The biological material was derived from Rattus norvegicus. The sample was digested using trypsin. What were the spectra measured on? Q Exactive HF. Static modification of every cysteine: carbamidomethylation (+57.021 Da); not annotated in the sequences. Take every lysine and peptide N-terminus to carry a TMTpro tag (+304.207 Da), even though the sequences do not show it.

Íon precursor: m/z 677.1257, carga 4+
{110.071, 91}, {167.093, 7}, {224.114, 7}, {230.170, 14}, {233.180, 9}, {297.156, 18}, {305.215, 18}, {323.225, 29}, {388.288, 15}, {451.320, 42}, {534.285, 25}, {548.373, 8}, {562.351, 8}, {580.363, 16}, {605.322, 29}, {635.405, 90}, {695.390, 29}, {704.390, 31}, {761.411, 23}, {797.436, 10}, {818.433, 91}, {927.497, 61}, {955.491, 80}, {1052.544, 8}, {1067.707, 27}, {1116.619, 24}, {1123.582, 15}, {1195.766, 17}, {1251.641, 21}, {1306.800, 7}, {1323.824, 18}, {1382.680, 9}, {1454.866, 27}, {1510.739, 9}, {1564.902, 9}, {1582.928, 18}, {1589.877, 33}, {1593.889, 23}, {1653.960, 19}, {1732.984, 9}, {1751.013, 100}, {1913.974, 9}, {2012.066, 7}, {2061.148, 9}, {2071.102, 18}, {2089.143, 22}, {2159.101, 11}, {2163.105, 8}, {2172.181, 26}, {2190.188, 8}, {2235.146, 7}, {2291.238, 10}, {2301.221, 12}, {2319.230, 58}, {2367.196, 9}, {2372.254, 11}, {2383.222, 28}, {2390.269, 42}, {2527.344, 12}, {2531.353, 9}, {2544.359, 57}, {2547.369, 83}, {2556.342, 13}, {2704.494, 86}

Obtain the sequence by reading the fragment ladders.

With m/z 677.1257 and charge 4+, the precursor has a neutral mass of 2704.474 Da.

Take water plus a proton (19.018) as the start and read the y series from the C-terminus:
y1 451.320: +432.302 = K(+304.21)
y3 635.405: +184.085 = a mass that would fit P + S
y4 1067.707: +432.302 = K(+304.21)
y5 1195.766: +128.059 = Q
y6 1323.824: +128.058 = Q
y7 1454.866: +131.042 = M
y8 1582.928: +128.062 = Q
y9 1653.960: +71.032 = A
y10 1751.013: +97.053 = P
Last y ion to whole peptide (MH+): 954.47 = a gap, left open

b series, read from the N-terminus, starting from a proton (1.007):
b2 534.285: +533.278 = a mass that would fit D + N, after taking off the terminal +304.21
b3 605.322: +71.037 = A
b4 704.390: +99.068 = V
b5 761.411: +57.021 = G
b6 818.433: +57.022 = G
b7 955.491: +137.058 = H
b8 1052.544: +97.053 = P
b9 1123.582: +71.038 = A
b10 1251.641: +128.059 = Q
b11 1382.680: +131.039 = M
b12 1510.739: +128.059 = Q
b14 2071.102: +560.363 = a mass that would fit K(+304.21) + Q
The last b ion falls 616.37 short of MH+ minus water, which corresponds to a gap, left open

From these steps alone: {533.278}AVGGHPAQMQQK{184.085}K.

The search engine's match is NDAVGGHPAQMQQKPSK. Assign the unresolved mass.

(tmtpro)-ND accounts for the 533.278 gap (calc. 533.277).
PS accounts for the 184.085 gap (calc. 184.085).
Whole peptide: calculated 2704.490 Da, measured 2704.474.

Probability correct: 90%
Interpreted peaks:
| m/z | ion |
|---|---|
| 110.071 | imm. H |
| 297.156 | int(PAQ) |
| 305.215 | cleaved tag |
| 451.320 | y1 |
| 534.285 | b2 |
| 605.322 | b3 |
| 635.405 | y3 |
| 704.390 | b4 |
| 761.411 | b5 |
| 818.433 | b6 |
| 927.497 | a7 |
| 955.491 | b7 |
| 1052.544 | b8 |
| 1067.707 | y4 |
| 1123.582 | b9 |
| 1195.766 | y5 |
| 1251.641 | b10 |
| 1306.800 | y6-NH3 |
| 1323.824 | y6 |
| 1382.680 | b11 |
| 1454.866 | y7 |
| 1510.739 | b12 |
| 1564.902 | y8-H2O |
| 1582.928 | y8 |
| 1653.960 | y9 |
| 1751.013 | y10 |
| 2071.102 | b14 |